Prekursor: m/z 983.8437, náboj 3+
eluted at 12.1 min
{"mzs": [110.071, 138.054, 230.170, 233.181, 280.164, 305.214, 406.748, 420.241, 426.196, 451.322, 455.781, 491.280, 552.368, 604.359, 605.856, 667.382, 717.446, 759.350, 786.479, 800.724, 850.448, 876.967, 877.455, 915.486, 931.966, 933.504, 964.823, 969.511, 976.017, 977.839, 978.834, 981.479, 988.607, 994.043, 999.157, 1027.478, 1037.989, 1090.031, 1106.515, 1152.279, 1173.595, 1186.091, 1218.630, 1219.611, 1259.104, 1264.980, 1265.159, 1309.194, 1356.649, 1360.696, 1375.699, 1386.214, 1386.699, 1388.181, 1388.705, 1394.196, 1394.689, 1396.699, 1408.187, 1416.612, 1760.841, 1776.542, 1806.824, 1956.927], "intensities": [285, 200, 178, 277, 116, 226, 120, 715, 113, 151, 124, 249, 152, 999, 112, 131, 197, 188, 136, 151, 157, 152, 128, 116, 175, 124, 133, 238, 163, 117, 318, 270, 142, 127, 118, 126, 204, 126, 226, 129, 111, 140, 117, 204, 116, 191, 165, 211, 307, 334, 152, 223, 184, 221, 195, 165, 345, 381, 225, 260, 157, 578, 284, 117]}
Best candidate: [TMTpro]-DALLSALSIQNYHLEC[Carbamidomethyl]NETK[TMTpro] with a sodium ion in place of a proton (+21.982 Da); the site is not settled (0.90)
Protein's organism: Homo sapiens
Fragment ions: 604.36 (b3); 420.24 (b1); 1356.65 (y8); 110.07 (Imm-H); 981.48 (y13 2+); 491.28 (b2); 305.21 (cleaved tag); 1106.52 (y6); 1219.61 (y7); 717.45 (b4); 552.37 (y2); 451.32 (y1); 988.61 (b7); 786.48 (b5-H2O); 977.84 (prec-H2O 3+); 1173.60 (y17 2+)

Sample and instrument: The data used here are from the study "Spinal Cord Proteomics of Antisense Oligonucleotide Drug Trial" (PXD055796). The sample derives from Homo sapiens. Sample details: run type: fraction series; material: spinal cord tissue; extract: high-pH reversed-phase peptide fraction; fraction: 06. Cleaved with trypsin. Instrument: Orbitrap Astral; fragmentation: HCD.